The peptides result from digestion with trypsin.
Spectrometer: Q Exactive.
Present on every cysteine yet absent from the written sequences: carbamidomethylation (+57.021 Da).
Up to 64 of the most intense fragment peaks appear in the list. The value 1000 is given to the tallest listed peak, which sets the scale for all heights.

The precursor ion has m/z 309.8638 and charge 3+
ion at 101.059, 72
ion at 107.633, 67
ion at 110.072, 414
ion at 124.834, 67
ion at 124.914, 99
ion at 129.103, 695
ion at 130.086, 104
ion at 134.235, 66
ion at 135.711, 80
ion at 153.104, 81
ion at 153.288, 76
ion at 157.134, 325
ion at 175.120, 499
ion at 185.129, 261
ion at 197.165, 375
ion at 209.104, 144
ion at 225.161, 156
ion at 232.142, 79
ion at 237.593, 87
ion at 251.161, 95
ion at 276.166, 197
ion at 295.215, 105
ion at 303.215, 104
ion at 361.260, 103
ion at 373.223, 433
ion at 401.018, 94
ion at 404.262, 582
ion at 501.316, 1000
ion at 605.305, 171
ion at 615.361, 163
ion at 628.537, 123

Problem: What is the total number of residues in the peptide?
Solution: It contains 8 residues.

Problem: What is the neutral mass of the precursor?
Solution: 926.570 Da [(m/z − 1.00728) × 3].

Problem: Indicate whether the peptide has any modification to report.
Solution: No, none.

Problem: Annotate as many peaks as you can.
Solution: y(2) +RK at 303.22; y(3) +T at 404.26; y(4) +P at 501.32; y(4)²⁺ at 251.16; y(5) +N at 615.36; y(1)-H2O at 129.10; y(1)-NH3 at 130.09; b(2)-NH3 at 225.16; b(3)-H2O at 295.22

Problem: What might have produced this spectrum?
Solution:
1. KLANPTRK (prob. 0.99)

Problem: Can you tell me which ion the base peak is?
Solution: m/z 501.316 is due to y(4), that is, the last 4 residues (PTRK), charge 1+.

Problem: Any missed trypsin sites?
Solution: 2 missed: after K1 and R7.

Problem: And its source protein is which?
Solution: Uncharacterized protein (FUT82_14265, A0A0B7GWS4, Treponema phagedenis), residues 295 to 302.